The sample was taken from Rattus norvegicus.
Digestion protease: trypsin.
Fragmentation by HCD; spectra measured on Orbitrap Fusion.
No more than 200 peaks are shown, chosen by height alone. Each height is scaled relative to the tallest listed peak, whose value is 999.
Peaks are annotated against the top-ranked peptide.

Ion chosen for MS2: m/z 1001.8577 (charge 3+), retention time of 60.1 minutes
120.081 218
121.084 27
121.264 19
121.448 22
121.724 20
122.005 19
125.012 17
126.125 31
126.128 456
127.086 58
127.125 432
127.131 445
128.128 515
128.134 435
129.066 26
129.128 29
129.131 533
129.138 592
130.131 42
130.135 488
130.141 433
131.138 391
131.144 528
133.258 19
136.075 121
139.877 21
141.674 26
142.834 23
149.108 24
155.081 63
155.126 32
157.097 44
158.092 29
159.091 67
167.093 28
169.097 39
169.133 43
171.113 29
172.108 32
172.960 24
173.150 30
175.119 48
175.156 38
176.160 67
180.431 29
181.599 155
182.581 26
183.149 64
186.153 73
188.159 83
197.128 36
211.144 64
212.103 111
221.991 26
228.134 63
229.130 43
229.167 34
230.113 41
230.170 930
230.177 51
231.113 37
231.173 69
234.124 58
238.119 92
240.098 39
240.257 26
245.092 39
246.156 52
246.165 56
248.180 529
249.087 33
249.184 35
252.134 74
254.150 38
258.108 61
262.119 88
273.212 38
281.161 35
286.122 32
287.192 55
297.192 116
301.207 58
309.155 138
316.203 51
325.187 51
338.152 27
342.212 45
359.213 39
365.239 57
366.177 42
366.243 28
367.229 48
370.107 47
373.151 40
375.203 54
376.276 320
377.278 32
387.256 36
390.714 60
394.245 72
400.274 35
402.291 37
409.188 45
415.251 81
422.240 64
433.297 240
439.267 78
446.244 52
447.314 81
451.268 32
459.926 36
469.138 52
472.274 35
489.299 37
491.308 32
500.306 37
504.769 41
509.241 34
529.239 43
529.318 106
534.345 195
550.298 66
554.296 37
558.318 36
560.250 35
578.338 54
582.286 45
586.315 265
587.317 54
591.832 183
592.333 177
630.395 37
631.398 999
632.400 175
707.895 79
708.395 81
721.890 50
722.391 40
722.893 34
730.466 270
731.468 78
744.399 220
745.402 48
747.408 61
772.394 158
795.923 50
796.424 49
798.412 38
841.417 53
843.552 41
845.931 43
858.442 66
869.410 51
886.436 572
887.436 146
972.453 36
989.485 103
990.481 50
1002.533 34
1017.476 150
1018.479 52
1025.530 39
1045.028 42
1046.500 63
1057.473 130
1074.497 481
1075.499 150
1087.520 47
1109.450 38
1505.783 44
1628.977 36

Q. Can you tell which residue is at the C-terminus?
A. Lysine (K)

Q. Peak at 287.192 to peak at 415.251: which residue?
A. With a residue mass of 128.059, glutamine (Q) matches the gap of 128.059.

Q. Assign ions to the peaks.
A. 376.276 [y1 +K[TMT6plex]] | 433.297 [y2 +G] | 534.345 [y3 +T] | 631.398 [y4 +P] | 316.203 [y4++] | 730.466 [y5 +V] | 843.552 [y6 +I] | 287.192 [b1 +[TMT6plex]-G] | 415.251 [b2 +Q] | 472.274 [b3 +G] | 586.315 [b4 +N] | 772.394 [b5 +W] | 886.436 [b6 +N] | 1017.476 [b7 +M] | 1074.497 [b8 +G] | 869.410 [b6-NH3] | 1057.473 [b8-NH3] | 387.256 [a2] | 558.318 [a4] | 744.399 [a5] | 858.442 [a6] | 989.485 [a7] | 1046.500 [a8] | 127.086 [int(GP-CO)] | 155.081 [int(GP)] | 169.133 [int(VP-CO)] | 171.113 [int(GL)] | 197.128 [int(VP)] | 212.103 [int(PGG)] | 228.134 [int(GGL)] | 230.113 [int(QE-CO)] | 234.124 [int(FN-CO)] | 240.098 [int(QE-H2O)] | 252.134 [int(GPP)] | 258.108 [int(QE)] | 262.119 [int(FN)] | 286.122 [int(MGP)] | 309.155 [int(GPPG)] | 325.187 [int(PGGL)] | 375.203 [int(NFI)] | 409.188 [int(FNF)] | 422.240 [int(PPGGL)] | 550.298 [int(PPGGLQ)] | 582.286 [int(PGGLQE)] | 120.081 [immonium F] | 159.091 [immonium W] | 230.170 [tag ion] | 126.125 [reporter] | 126.128 [reporter] | 127.125 [reporter] | 127.131 [reporter] | 128.128 [reporter] | 128.134 [reporter] | 129.128 [reporter] | 129.131 [reporter] | 129.138 [reporter] | 130.131 [reporter] | 130.135 [reporter] | 130.141 [reporter] | 131.138 [reporter] | 131.144 [reporter] | 121.084 [immonium F 13C] | 231.173 [tag ion 13C] | 377.278 [y1 13C] | 587.317 [b4 13C] | 632.400 [y4 13C] | 731.468 [y5 13C] | 745.402 [a5 13C] | 887.436 [b6 13C] | 990.481 [a7 13C] | 1018.479 [b7 13C] | 1075.499 [b8 13C]

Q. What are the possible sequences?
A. [TMT6plex]-GQGNWNMGPPGGLQEFNFIVPTGK[TMT6plex]
Estimated confidence: 99%
Alternatives: n/a

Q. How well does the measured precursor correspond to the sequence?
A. That is an error of +1.1 ppm, since the calculated m/z is 1001.8566.